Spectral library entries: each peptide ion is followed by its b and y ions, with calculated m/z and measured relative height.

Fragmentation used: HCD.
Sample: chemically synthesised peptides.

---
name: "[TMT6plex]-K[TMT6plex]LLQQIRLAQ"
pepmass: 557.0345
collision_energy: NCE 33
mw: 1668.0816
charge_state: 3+
mz: [147.076, 218.114, 294.218, 331.198, 350.760, 407.302, 471.331, 487.299, 535.360, 587.428, 591.902, 600.383, 669.953, 700.512, 726.495, 728.441, 762.013, 856.500, 969.584, 1082.668]
intensity: [44, 18, 45, 4, 67, 100, 64, 10, 81, 10, 29, 20, 7, 4, 6, 22, 14, 42, 17, 13]
label: ["y1", "y2", "b1++", "y3", "b2++", "b3++", "b4++", "y4", "b5++", "b1", "b6++", "y5", "b7++", "b2", "b8++", "y6", "b9++", "y7", "y8", "y9"]

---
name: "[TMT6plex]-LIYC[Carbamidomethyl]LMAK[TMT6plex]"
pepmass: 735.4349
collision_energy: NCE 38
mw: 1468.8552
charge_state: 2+
mz: [343.254, 376.276, 447.313, 456.338, 578.353, 619.402, 691.437, 779.432, 851.468, 892.516, 1014.531, 1023.557, 1094.594, 1127.615]
intensity: [100, 36, 35, 59, 31, 20, 17, 20, 20, 16, 31, 12, 6, 18]
label: ["b1", "y1", "y2", "b2", "y3", "b3", "y4", "b4", "y5", "b5", "y6", "b6", "b7", "y7"]

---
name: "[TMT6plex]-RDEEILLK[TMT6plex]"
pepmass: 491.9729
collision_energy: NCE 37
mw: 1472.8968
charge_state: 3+
mz: [193.639, 245.184, 251.153, 315.674, 376.276, 380.195, 386.271, 436.737, 489.360, 493.279, 501.298, 549.821, 602.444, 630.341, 715.528, 759.383, 872.468, 973.613, 985.552, 1088.640, 1098.636]
intensity: [5, 1, 36, 28, 72, 100, 3, 33, 96, 38, 5, 8, 46, 5, 12, 29, 19, 3, 14, 2, 4]
label: ["b1++", "y2++", "b2++", "b3++", "y1", "b4++", "b1", "b5++", "y2", "b6++", "b2", "b7++", "y3", "b3", "y4", "b4", "b5", "y6", "b6", "y7", "b7"]

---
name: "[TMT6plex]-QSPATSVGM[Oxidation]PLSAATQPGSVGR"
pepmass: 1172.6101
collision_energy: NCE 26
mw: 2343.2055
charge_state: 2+
mz: [175.119, 232.140, 331.209, 358.229, 445.261, 572.315, 613.351, 700.374, 714.398, 801.430, 872.458, 900.499, 943.496, 950.483, 957.520, 993.999, 1030.528, 1104.556, 1240.664, 1314.693, 1387.700, 1444.721, 1543.790, 1772.905]
intensity: [11, 17, 8, 55, 76, 100, 18, 17, 26, 29, 24, 39, 14, 14, 13, 17, 18, 43, 42, 9, 4, 18, 9, 15]
label: ["y1", "y2", "y3", "b1", "b2", "y6", "b4", "y7", "b5", "b6", "y9", "b7", "y10", "y20++", "b8", "y21++", "y11", "b9", "y13", "b11", "y14", "y15", "y16", "b16"]

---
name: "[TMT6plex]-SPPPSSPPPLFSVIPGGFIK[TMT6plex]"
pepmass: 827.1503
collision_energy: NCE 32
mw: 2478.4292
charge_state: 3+
mz: [317.202, 376.276, 424.266, 480.808, 489.360, 636.428, 693.450, 695.393, 750.471, 782.425, 800.987, 847.524, 849.513, 879.477, 960.608, 1059.676, 1146.708, 1186.667, 1420.767]
intensity: [7, 17, 27, 5, 9, 4, 5, 7, 8, 55, 2, 100, 9, 1, 12, 1, 2, 2, 1]
label: ["b1", "y1", "y6++", "y7++", "y2", "y3", "y4", "b5", "y5", "b6", "y13++", "y6", "y14++", "b7", "y7", "y8", "y9", "b10", "b12"]

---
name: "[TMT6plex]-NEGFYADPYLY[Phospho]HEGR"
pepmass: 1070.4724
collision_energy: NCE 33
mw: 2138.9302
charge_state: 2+
mz: [175.119, 232.140, 344.213, 361.183, 473.256, 498.242, 530.277, 677.346, 741.272, 840.409, 854.356, 911.446, 954.906, 1026.473, 1114.472, 1229.499, 1286.589, 1300.536, 1463.599, 1667.689, 1779.762]
intensity: [8, 17, 16, 4, 20, 7, 10, 15, 6, 13, 2, 8, 2, 100, 91, 3, 3, 3, 2, 2, 2]
label: ["y1", "y2", "b1", "y3", "b2", "y4", "b3", "b4", "y5", "b5", "y6", "b6", "b13++", "b7", "y8", "y9", "b9", "y10", "y11", "y13", "b12"]

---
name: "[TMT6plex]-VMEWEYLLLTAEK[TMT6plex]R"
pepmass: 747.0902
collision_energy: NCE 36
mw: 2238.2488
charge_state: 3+
mz: [175.119, 266.692, 329.239, 366.732, 417.256, 460.279, 473.798, 530.340, 532.377, 586.882, 589.322, 661.419, 668.414, 732.457, 732.935, 775.401, 825.974, 833.504, 890.496, 904.444, 946.588, 956.016, 1059.672, 1067.507, 1172.756, 1180.591, 1293.675, 1335.820]
intensity: [42, 75, 67, 8, 9, 25, 15, 18, 24, 14, 46, 5, 35, 36, 15, 34, 36, 58, 20, 100, 49, 68, 33, 70, 15, 29, 16, 10]
label: ["y1", "y2++", "b1", "y4++", "y5++", "b2", "y6++", "y7++", "y2", "y8++", "b3", "y3", "y9++", "y4", "y10++", "b4", "y11++", "y5", "y12++", "b5", "y6", "y13++", "y7", "b6", "y8", "b7", "b8", "y9"]

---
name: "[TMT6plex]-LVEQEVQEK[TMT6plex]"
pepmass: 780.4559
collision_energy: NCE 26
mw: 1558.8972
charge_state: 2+
mz: [343.254, 376.276, 442.323, 505.318, 571.365, 633.377, 699.424, 732.445, 828.466, 861.488, 927.535, 989.547, 1055.593, 1118.589, 1184.636, 1217.657]
intensity: [100, 76, 73, 36, 69, 53, 31, 50, 51, 27, 36, 39, 20, 46, 29, 49]
label: ["b1", "y1", "b2", "y2", "b3", "y3", "b4", "y4", "b5", "y5", "b6", "y6", "b7", "y7", "b8", "y8"]

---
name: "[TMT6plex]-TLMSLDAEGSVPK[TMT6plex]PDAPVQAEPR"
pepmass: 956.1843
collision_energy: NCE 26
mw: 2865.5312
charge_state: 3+
mz: [272.172, 767.433, 867.468, 894.503, 1000.542, 1298.191]
intensity: [33, 100, 67, 33, 67, 33]
label: ["y2", "y12++", "y8", "b13++", "b15++", "b21++"]

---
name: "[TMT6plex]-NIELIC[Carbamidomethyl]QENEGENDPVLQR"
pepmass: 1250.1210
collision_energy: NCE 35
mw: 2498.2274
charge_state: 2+
mz: [175.119, 303.178, 344.213, 416.262, 457.297, 586.340, 612.383, 699.424, 727.410, 812.508, 841.453, 972.539, 1027.517, 1100.597, 1156.559, 1229.640, 1270.602, 1343.683, 1399.645, 1472.725, 1527.703, 1529.747, 1658.789, 1687.734, 1800.818, 1887.859, 1913.902]
intensity: [9, 2, 18, 3, 11, 32, 100, 27, 1, 19, 3, 6, 7, 4, 2, 6, 5, 3, 3, 3, 2, 1, 2, 9, 4, 7, 3]
label: ["y1", "y2", "b1", "y3", "b2", "b3", "y5", "b4", "y6", "b5", "y7", "b6", "y9", "b7", "y10", "b8", "y11", "b9", "y12", "b10", "y13", "b11", "b12", "y14", "y15", "b14", "y16"]

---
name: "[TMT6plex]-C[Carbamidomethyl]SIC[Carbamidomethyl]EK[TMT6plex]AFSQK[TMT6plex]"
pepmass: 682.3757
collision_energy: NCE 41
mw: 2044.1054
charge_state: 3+
mz: [376.276, 390.201, 477.233, 504.334, 590.317, 591.366, 618.828, 654.346, 728.405, 738.435, 750.348, 771.396, 784.947, 809.472, 828.463, 835.426, 879.390]
intensity: [100, 54, 31, 29, 25, 42, 18, 19, 12, 37, 24, 10, 12, 25, 32, 11, 22]
label: ["y1", "b1", "b2", "y2", "b3", "y3", "b6++", "b7++", "y8++", "y4", "b4", "b9++", "y9++", "y5", "y10++", "b10++", "b5"]

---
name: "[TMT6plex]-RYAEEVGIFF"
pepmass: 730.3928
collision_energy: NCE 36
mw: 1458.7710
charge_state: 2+
mz: [166.086, 313.155, 386.271, 426.239, 439.732, 489.266, 517.777, 549.335, 574.319, 620.372, 647.853, 749.414, 878.457, 977.525, 1034.547, 1147.631, 1294.699]
intensity: [11, 25, 4, 3, 30, 14, 100, 1, 26, 1, 7, 8, 19, 5, 67, 14, 1]
label: ["y1", "y2", "b1", "y3", "b5++", "b6++", "b7++", "b2", "b8++", "b3", "b9++", "b4", "b5", "b6", "b7", "b8", "b9"]

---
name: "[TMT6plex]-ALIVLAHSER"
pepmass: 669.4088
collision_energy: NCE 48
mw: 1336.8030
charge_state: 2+
mz: [175.119, 301.207, 304.162, 391.194, 414.291, 527.375, 528.253, 599.290, 626.444, 712.374, 739.528, 810.565, 811.442, 924.526, 1037.610]
intensity: [60, 100, 5, 12, 92, 90, 11, 10, 73, 6, 27, 11, 7, 4, 4]
label: ["y1", "b1", "y2", "y3", "b2", "b3", "y4", "y5", "b4", "y6", "b5", "b6", "y7", "y8", "y9"]

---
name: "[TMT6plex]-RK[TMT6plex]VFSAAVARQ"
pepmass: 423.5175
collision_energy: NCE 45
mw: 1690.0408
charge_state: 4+
mz: [147.076, 193.639, 248.515, 281.537, 303.178, 330.560, 359.571, 372.268, 374.215, 383.250, 386.271, 406.929, 421.802, 439.952, 463.631, 473.283, 495.337, 538.853, 544.320, 574.371, 609.890, 615.357, 653.396, 659.424, 702.389, 849.458, 1076.698, 1147.735]
intensity: [56, 19, 13, 9, 17, 10, 29, 11, 100, 20, 26, 16, 13, 2, 3, 51, 19, 44, 40, 45, 26, 14, 1, 2, 11, 5, 1, 1]
label: ["y1", "b1++", "b2+++", "b3+++", "y2", "b4+++", "b5+++", "b2++", "y3", "b6+++", "b1", "b7+++", "b3++", "b8+++", "b9+++", "y4", "b4++", "b5++", "y5", "b6++", "b7++", "y6", "y10++", "b8++", "y7", "y8", "b5", "b6"]